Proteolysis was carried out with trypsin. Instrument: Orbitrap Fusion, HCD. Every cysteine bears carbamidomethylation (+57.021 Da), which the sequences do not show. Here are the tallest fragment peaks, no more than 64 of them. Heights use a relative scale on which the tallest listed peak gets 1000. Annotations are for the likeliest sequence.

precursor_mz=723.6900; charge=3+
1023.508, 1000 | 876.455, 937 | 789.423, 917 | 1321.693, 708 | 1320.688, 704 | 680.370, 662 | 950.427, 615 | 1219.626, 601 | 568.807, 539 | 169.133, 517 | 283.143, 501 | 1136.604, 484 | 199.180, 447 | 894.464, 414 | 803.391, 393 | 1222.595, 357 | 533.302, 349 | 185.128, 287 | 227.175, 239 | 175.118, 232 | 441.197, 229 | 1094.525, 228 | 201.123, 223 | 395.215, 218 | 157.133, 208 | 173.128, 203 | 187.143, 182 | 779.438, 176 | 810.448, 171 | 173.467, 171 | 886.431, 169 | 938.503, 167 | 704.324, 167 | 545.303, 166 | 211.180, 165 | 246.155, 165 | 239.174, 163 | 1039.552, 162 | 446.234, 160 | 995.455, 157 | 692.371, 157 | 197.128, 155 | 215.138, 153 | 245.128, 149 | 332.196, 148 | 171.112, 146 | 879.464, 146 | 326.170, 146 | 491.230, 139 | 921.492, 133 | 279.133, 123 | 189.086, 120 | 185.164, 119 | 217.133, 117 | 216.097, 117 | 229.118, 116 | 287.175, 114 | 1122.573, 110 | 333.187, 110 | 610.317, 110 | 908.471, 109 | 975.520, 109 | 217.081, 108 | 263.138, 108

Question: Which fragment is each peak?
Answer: y1 +R = 175.118 | y2 +A = 246.155 | y4 +AE = 446.234 | y5 +V = 545.303 | y6 +F = 692.371 | y7 +P = 789.423 | y7^2+ = 395.215 | y8 +S = 876.455 | y9 +V = 975.520 | b2 +IA = 185.128 | b3 +F = 332.196 | a2 = 157.133

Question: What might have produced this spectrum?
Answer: IAFPDSSFTNNVSPFVAEAR (99%)

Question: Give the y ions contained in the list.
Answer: y1, y2, y4, y5, y6, y7, y8 and y9.

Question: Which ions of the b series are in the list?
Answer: b2 and b3.

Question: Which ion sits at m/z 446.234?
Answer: mz=446.234; ion=y4; description=the last 4 residues (AEAR), charge 1+